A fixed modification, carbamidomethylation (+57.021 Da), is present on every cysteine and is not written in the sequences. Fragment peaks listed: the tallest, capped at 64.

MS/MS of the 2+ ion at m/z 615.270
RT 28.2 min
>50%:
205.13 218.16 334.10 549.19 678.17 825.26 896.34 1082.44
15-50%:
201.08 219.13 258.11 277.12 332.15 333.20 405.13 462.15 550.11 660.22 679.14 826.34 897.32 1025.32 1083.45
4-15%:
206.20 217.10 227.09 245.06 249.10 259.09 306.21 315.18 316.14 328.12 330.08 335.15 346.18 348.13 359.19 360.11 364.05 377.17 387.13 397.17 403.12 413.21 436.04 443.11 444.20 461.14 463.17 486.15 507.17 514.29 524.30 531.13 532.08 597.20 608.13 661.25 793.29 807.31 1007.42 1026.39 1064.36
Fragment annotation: y2 +AK at 218.16; y3 +D at 333.20; y4 +E at 462.15; y5 +S at 549.19; y6 +E at 678.17; y7 +F at 825.26; y7++ at 413.21; y8 +A at 896.34; y9 +E at 1025.32; y10 +G at 1082.44; b2 +FG at 205.13; b3 +E at 334.10; b4 +A at 405.13; y2-NH3 at 201.08; y3-H2O at 315.18; y5-H2O at 531.13; y6-H2O at 660.22; y7-H2O at 807.31; y9-H2O at 1007.42; y10-H2O at 1064.36; b4-H2O at 387.13; a3 at 306.21; a4 at 377.17; a5 at 524.30; y3-NH3 or b3-H2O at 316.14; y4 iso1 at 463.17; y5 iso1 at 550.11; y6 iso1 at 679.14; y7 iso1 at 826.34; y9 iso1 at 1026.39
Possible peptides: {"FGEAFESEDAK": "confident"}
Modified residues: none
Calculated monoisotopic mass: 1228.5248 Da
Protein: Probable enoyl-CoA hydratase (fadB, P94549)
Location: 231-241
Observed mass: 1228.525 Da

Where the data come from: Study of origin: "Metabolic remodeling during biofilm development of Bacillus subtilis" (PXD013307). Species: Bacillus subtilis subsp. subtilis NCIB 3610 = ATCC 6051 = DSM 10. The digesting enzyme was trypsin. Spectra were acquired by HCD fragmentation. Fragments were measured at unit resolution, so match them within 0.5 m/z.